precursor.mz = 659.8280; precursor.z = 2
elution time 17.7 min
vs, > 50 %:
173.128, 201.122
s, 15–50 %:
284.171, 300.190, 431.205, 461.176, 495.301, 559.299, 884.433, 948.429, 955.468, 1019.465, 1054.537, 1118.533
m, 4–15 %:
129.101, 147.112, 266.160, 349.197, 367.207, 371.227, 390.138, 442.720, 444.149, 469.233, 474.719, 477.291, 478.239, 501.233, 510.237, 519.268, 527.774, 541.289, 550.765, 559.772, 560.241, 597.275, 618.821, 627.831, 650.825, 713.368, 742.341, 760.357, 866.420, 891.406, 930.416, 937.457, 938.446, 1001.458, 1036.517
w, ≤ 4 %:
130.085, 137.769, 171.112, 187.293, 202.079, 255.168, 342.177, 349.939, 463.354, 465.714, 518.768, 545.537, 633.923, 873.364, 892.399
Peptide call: SIVAGNW[+31.9898]KM[+15.9949]HK, probability 85%; or something unlisted, probability 15%
Calculated monoisotopic mass: 1317.6500 Da
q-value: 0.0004
Order not fixed by the main ion series: S1-I2, N6-W7
Matched peaks:
129.101	y1-H2O
130.085	y1-NH3
147.112	y1
171.112	int. VA
173.128	a2
201.122	b2
266.160	y2-H2O
284.171	y2
300.190	b3
342.177	int. VAGN
367.207	y3-CH4SO
371.227	b4
390.138	int. GNW[+31.9898]
431.205	y3
442.720	y7-CH4SO^2
461.176	int. AGNW[+31.9898]
474.719	y7^2
478.239	y8-CH4SO^2
495.301	y4-CH4SO
510.237	y8^2
527.774	y9-CH4SO^2
541.289	y4-H2O
559.299	y4
559.772	y9^2
627.831	precursor-CH4SO^2
650.825	precursor-H2O^2
713.368	y5-CH4SO
742.341	b7-H2O
760.357	b7
884.433	y7-CH4SO
891.406	y6
948.429	y7
955.468	y8-CH4SO
1019.465	y8
1054.537	y9-CH4SO
1118.533	y9

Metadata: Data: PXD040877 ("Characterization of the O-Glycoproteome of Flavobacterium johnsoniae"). The sample material stems from Flavobacterium johnsoniae UW101. The protease used was trypsin. MS instrument: Orbitrap Fusion Lumos.